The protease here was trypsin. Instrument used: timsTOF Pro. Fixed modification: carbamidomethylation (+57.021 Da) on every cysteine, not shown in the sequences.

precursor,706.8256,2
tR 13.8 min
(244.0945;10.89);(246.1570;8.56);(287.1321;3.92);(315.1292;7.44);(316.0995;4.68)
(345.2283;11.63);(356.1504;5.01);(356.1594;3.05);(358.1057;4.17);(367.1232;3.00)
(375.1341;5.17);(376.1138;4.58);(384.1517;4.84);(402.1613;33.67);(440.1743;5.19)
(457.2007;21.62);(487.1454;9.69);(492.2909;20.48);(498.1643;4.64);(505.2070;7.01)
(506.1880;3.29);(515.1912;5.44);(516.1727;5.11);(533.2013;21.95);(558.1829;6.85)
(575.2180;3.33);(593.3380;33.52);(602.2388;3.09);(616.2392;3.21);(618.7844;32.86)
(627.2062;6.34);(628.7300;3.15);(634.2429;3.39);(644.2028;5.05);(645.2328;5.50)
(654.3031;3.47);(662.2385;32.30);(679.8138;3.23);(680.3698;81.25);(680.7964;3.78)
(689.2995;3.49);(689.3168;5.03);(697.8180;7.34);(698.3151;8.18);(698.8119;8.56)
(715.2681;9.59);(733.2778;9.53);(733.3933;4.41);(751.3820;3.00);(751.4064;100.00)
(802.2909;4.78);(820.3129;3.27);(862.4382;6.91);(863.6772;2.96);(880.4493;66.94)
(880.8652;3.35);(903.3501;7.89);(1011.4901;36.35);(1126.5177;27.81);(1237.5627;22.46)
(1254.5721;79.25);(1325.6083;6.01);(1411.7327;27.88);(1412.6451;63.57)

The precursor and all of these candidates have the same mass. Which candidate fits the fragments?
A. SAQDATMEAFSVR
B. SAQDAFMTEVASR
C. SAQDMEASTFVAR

C
Per candidate, the matched b and y ions number 6 for A, 6 for B and 17 for C.

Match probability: 99%
Matched peaks:
246.16 → y2
287.13 → b3
315.13 → AQD internal
345.23 → y3
358.11 → DME-18 internal
375.13 → QDM internal
376.11 → DME internal
384.15 → b4-18
402.16 → b4
492.29 → y4
505.21 → a5
515.19 → b5-18
516.17 → b5-17
533.20 → b5
593.34 → y5
618.78 → y11-18^2+
634.24 → a6
654.30 → y12-18^2+
662.24 → b6
680.37 → y6
697.82 → precursor-18^2+
698.32 → precursor-17^2+
698.81 → precursor-17^2+ isotope
715.27 → b7-18
733.28 → b7
733.39 → y7-18
751.41 → y7
802.29 → b8-18
820.31 → b8
862.44 → y8-18
880.45 → y8
903.35 → b9-18
1011.49 → y9
1126.52 → y10
1254.57 → y11
1325.61 → y12
1412.65 → precursor